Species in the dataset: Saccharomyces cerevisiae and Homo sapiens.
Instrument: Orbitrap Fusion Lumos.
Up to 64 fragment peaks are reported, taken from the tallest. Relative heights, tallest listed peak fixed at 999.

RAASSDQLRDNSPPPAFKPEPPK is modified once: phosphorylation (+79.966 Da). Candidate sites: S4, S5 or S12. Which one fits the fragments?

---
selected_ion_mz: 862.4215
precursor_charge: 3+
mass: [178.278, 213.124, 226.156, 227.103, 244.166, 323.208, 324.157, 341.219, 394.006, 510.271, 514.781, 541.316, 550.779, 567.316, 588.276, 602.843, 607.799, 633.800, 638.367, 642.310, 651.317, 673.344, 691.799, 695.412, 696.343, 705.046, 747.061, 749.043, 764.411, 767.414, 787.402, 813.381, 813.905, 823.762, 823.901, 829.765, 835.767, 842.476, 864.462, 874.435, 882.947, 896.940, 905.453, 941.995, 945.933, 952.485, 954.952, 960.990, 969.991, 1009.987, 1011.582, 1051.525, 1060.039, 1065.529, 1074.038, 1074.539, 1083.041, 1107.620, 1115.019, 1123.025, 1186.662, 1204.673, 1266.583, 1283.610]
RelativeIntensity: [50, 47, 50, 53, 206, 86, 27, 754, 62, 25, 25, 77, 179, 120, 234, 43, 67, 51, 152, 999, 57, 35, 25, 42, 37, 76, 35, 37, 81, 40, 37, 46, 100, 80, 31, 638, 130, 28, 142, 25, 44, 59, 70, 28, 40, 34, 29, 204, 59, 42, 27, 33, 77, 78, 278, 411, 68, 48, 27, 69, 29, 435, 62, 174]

Ion(s) b10++ at 550.779, b6 at 588.276 and b11++ at 607.799: match for S12, no match for S5. The observation of b10++ at 550.779, b6 at 588.276 and b11++ at 607.799 is consistent with S12 and inconsistent with S4. The site of modification is S12; the peptide is RAASSDQLRDNS[Phospho]PPPAFKPEPPK.

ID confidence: 99%
Ions assigned: {"642.310": "b12-H3PO4++", "341.219": "y3", "829.765": "parent-H3PO4+++", "1204.673": "y11", "1074.539": "b20-H3PO4++ iso1", "1074.038": "b20-H3PO4++", "588.276": "b6", "244.166": "y2", "960.990": "b18-H3PO4++", "550.779": "b10++", "1283.610": "b12-H3PO4", "638.367": "int PPPAFK", "567.316": "y5", "323.208": "y3-H2O", "541.316": "int PPAFK", "1123.025": "b20++", "607.799": "b11++", "896.940": "b17-H3PO4++", "227.103": "int PE", "226.156": "y2-H2O", "1107.620": "y10", "602.843": "y11++", "1009.987": "b18++", "695.412": "y6", "945.933": "b17++", "1186.662": "y11-H2O", "842.476": "y7", "324.157": "int PEP", "510.271": "int PPPAF"}